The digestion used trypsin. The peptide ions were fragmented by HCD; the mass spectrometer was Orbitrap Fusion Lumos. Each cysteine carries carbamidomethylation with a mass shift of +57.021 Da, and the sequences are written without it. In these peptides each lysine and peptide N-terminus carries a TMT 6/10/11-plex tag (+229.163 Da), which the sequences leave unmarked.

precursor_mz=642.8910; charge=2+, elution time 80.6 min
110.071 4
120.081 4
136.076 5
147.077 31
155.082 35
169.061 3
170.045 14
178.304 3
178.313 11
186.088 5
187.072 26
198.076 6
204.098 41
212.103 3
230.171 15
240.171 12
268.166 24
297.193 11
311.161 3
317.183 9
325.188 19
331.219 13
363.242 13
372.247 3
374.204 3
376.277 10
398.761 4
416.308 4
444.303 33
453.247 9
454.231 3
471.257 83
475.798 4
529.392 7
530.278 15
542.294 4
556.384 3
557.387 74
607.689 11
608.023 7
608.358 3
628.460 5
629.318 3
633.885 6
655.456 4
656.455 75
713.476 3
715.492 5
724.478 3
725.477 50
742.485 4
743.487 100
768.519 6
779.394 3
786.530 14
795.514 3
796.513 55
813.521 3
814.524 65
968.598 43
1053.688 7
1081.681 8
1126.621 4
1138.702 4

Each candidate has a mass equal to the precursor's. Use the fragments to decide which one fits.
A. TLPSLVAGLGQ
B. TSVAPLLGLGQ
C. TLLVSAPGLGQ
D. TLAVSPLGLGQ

Choice C (TLLVSAPGLGQ).

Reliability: very high
What each peak is: {"147.08": "y(1)", "155.08": "int PG", "186.09": "y(2)-H2O", "187.07": "y(2)-NH3", "204.10": "y(2)", "230.17": "whole tag", "268.17": "int PGL", "317.18": "y(3)", "325.19": "int PGLG", "331.22": "b(1)", "374.20": "y(4)", "416.31": "a(2)", "444.30": "b(2)", "454.23": "y(5)-NH3", "471.26": "y(5)", "529.39": "a(3)", "542.29": "y(6)", "557.39": "b(3)", "628.46": "a(4)", "633.89": "precursor-H2O++", "656.46": "b(4)", "715.49": "a(5)", "725.48": "b(5)-H2O", "743.49": "b(5)", "786.53": "a(6)", "796.51": "b(6)-H2O", "814.52": "b(6)", "968.60": "b(8)", "1053.69": "a(9)", "1081.68": "b(9)", "1138.70": "b(10)"}